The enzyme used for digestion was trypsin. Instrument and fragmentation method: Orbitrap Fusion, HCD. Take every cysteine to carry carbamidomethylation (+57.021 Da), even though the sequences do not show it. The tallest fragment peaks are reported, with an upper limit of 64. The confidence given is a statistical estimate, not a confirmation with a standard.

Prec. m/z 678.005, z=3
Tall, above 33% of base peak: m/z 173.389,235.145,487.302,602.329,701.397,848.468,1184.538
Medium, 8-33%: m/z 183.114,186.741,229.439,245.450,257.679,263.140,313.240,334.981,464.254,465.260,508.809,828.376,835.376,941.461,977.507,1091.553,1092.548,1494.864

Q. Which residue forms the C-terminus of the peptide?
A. Arginine [R].

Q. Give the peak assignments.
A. 487.302 (y4), 602.329 (y5), 701.397 (y6), 848.468 (y7), 977.507 (y8), 1091.553 (y9), 263.140 (b2), 828.376 (b7), 941.461 (b8), 1184.538 (b10), 235.145 (a2), 1092.548 (y9 isotope)

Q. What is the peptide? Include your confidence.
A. YVSTETFLNEFVDAIQR
ID confidence: high
Could also be: none